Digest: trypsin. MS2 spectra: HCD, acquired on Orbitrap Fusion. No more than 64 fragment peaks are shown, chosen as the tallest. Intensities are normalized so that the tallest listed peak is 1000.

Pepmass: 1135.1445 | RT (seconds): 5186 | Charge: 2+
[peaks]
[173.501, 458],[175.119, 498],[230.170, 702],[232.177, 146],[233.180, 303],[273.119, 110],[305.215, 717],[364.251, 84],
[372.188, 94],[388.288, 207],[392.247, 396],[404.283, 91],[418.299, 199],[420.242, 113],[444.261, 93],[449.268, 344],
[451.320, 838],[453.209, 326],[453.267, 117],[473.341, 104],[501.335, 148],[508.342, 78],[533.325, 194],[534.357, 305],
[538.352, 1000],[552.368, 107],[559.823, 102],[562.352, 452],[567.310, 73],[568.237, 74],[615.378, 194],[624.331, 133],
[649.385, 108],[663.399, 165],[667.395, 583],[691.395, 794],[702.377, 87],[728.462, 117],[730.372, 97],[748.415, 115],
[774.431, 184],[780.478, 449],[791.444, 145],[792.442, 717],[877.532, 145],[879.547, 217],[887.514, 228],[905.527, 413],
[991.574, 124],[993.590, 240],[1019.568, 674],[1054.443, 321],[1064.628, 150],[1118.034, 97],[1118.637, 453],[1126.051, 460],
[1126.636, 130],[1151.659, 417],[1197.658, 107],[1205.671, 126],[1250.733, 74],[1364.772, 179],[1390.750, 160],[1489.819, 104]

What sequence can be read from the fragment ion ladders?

The precursor's neutral mass is 2268.274 Da, given m/z 1135.1445 and charge 2+.

We read the y series from the C-terminus, starting from water plus a proton (19.018):
y1 451.320: +432.302 = K(+304.21)
y2 538.352: +87.032 = S
y3 667.395: +129.043 = E
y4 780.478: +113.083 = L/I
y5 879.547: +99.069 = V
y6 993.590: +114.043 = N
y7 1064.628: +71.038 = A
y8 1151.659: +87.031 = S
y9 1250.733: +99.074 = V
y10 1364.772: +114.039 = N
Difference between MH+ and the last y ion: 904.51 = a gap, left open

b-ion ladder, read starting at the N-terminus, from a single proton (1.007):
b1 392.247: +391.240 = S with the terminal +304.21
b2 449.268: +57.021 = G
b3 562.352: +113.084 = L/I
b4 691.395: +129.043 = E
b5 792.442: +101.047 = T
b6 905.527: +113.085 = L/I
b7 1019.568: +114.041 = N
b8 1118.637: +99.069 = V
b9 1205.671: +87.034 = S
b11 1390.750: +185.079 = perhaps A + N, or G + Q (order unknown)
b12 1489.819: +99.069 = V

The sequence assigned to this spectrum is (+304.21)-SGLETINVSANVLESK(+304.21), and its computed mass is 2268.282 Da. Note that the steps do not separate L from I.

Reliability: almost certain
Annotation: 273.119 internal SAN, 305.215 intact tag, 364.251 a1, 372.188 internal NVSA, 392.247 b1, 449.268 b2, 451.320 y1, 534.357 a3, 538.352 y2, 562.352 b3, 649.385 y3-H2O, 663.399 a4, 667.395 y3, 691.395 b4, 774.431 b5-H2O, 780.478 y4, 792.442 b5, 877.532 a6, 879.547 y5, 887.514 b6-H2O, 905.527 b6, 991.574 a7, 993.590 y6, 1019.568 b7, 1064.628 y7, 1118.637 b8, 1126.636 precursor-NH3 2+, 1151.659 y8, 1205.671 b9, 1250.733 y9, 1364.772 y10, 1390.750 b11, 1489.819 b12